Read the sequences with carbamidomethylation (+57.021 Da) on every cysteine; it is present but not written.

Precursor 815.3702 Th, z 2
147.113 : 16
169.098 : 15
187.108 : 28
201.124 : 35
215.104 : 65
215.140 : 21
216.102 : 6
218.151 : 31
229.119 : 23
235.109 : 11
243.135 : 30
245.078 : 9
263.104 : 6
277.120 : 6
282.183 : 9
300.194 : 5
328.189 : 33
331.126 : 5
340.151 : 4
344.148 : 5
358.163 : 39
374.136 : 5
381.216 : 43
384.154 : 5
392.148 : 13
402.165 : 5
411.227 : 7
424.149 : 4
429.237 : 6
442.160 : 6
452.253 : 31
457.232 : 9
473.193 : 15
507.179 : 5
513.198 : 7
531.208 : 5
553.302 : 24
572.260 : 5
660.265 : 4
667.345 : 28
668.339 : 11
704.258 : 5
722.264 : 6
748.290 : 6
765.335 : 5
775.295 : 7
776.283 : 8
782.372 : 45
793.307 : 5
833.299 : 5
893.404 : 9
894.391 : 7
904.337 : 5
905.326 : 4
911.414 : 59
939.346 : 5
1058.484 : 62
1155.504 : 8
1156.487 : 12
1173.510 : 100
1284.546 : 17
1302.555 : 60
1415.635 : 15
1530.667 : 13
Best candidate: VDLEDFEN(deam)NTAYAK, 80% or VDLEDFENN(deam)TAYAK, 20%
Protein match: Microfibril-associated glycoprotein 4 (MFAP4, P55083)
Position in protein: 130-143
Taxon: Homo sapiens
Fragment annotation (first sequence):
y1: 147.113
y2: 218.151
y3: 381.216
y4: 452.253
y5: 553.302
y6: 667.345
y7: 782.372
y8: 911.414
y9: 1058.484
y10: 1173.510
y11: 1302.555
y12: 1415.635
y13: 1530.667
b2: 215.104
b3: 328.189
b4: 457.232
b5: 572.260
y2-NH3: 201.124
y8-H2O: 893.404
y8-NH3: 894.391
y10-H2O: 1155.504
y10-NH3: 1156.487
y11-H2O: 1284.546
a2: 187.108
a3: 300.194
a4: 429.237
internal LE-CO: 215.140
internal DL: 229.119
internal AY: 235.109
internal LE: 243.135
internal ED: 245.078
internal DF: 263.104
internal FE: 277.120
internal N(deam)NT: 331.126
internal DLE-H2O: 340.151
internal DLE: 358.163
internal EDF-H2O: 374.136
internal EDF: 392.148
internal N(deam)NTA: 402.165
internal DLED: 473.193
internal DFEN(deam): 507.179

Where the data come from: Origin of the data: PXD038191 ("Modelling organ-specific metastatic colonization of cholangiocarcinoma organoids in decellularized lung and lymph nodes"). The analysed material came from Homo sapiens. Sample details: material: decellularized lung tissue. enzyme=trypsin. Note that the data were acquired on Orbitrap Fusion Lumos with HCD fragmentation.